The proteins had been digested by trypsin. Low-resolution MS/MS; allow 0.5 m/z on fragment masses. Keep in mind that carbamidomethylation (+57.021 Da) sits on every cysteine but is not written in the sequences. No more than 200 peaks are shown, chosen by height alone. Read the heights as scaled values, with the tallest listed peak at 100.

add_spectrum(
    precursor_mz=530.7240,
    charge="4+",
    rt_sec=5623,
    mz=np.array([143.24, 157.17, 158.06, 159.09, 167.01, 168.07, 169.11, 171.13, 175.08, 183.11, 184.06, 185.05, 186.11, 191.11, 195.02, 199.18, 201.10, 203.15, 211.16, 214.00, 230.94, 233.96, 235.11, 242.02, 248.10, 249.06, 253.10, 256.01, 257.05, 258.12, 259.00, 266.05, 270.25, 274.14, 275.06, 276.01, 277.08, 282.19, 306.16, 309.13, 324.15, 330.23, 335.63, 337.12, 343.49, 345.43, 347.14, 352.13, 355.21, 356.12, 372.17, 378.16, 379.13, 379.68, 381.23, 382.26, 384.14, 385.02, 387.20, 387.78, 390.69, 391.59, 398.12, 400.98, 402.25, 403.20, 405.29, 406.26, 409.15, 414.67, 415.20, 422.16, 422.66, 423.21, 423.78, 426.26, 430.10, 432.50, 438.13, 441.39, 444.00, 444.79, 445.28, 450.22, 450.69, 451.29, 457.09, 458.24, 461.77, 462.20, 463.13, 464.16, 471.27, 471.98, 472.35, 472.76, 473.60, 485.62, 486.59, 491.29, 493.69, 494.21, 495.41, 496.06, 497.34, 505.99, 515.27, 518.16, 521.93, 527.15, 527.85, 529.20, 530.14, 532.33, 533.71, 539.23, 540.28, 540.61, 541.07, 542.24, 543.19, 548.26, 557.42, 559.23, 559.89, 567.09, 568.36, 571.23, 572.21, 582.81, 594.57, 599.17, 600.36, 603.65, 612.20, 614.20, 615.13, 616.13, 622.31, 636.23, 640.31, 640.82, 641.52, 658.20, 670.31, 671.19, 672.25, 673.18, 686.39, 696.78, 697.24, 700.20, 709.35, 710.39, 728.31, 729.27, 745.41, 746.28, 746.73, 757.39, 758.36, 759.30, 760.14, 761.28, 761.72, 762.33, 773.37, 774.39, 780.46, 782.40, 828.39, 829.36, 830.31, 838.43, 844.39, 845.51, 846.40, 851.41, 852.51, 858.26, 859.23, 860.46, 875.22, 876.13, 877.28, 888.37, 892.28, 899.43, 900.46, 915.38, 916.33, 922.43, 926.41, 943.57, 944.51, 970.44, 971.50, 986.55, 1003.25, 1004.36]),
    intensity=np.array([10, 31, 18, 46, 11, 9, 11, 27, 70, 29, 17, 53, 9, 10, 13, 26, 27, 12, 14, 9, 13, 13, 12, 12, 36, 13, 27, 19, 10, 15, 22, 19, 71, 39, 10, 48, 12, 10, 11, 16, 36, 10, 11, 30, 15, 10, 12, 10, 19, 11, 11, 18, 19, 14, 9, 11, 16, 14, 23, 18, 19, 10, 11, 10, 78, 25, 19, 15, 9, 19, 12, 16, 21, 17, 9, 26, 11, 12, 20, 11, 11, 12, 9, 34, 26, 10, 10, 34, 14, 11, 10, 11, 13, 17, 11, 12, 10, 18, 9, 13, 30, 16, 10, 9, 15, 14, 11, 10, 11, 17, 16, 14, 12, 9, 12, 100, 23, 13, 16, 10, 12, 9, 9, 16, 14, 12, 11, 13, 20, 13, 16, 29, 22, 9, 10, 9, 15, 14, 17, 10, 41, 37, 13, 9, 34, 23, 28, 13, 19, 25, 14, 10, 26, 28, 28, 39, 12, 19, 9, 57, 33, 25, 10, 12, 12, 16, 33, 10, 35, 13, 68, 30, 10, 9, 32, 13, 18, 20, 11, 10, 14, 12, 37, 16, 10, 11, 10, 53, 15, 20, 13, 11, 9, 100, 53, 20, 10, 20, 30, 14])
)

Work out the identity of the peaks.
175.08 (y1+ +R); 274.14 (y2+ +V); 402.25 (y3+ +Q); 539.23 (y4+ +H); 270.25 (y4++); 670.31 (y5+ +M); 757.39 (y6+ +S); 828.39 (y7+ +A); 899.43 (y8+ +A); 450.22 (y8++); 970.44 (y9+ +A); 324.15 (y9+++); 276.01 (b2+ +DC); 347.14 (b3+ +A); 599.17 (b5+ +DH); 746.28 (b6+ +F); 875.22 (b7+ +E); 248.10 (a2+); 1003.25 (b8+ or y17++); 403.20 (y3+ isotope); 540.28 (y4+ isotope); 758.36 (y6+ isotope); 829.36 (y7+ isotope); 876.13 (b7+ isotope); 900.46 (y8+ isotope); 971.50 (y9+ isotope)

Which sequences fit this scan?
DCADHFEQM[Oxidation]AAASMHQVR
Probability: 85%
Other candidates: DCADHFEQMAAASM[Oxidation]HQVR, probability 10%

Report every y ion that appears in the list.
y1, y2, y3, y4, y5, y6, y7, y8 and y9.

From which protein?
Sulfhydryl oxidase 1 (Qsox1, Q8BND5), residues 454 to 471.